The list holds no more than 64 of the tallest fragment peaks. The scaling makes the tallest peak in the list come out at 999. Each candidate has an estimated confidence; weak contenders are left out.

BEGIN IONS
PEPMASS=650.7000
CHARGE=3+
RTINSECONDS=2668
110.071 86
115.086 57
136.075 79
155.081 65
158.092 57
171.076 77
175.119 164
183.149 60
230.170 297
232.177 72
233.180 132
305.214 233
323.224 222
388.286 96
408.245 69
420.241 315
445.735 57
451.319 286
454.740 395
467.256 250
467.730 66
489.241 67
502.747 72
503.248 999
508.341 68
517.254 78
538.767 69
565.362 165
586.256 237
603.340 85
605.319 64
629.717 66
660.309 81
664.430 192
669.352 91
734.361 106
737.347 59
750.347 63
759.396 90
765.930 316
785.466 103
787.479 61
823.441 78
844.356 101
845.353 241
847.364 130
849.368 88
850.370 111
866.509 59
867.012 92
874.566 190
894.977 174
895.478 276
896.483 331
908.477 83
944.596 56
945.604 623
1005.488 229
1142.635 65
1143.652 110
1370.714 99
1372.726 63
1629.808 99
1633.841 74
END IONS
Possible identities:
1. [TMTpro]-DGQERDAPIVNK[TMTpro] [0.99]
Calculated monoisotopic mass: 1949.0827 Da
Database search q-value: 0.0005
From protein: Fibronectin (FN1, P02751)
Protein positions: 1158-1169
What each peak is:
305.214 → cleaved tag
420.241 → b1
445.735 → b5^2
451.319 → y1
503.248 → b6^2
538.767 → b7^2
565.362 → y2
605.319 → b3
664.430 → y3
734.361 → b4
765.930 → y11^2
874.566 → y5
945.604 → y6
1005.488 → b6

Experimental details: Species: Homo sapiens. Cleavage enzyme: trypsin. Acquisition details: instrument Orbitrap Exploris 480, fragmentation HCD.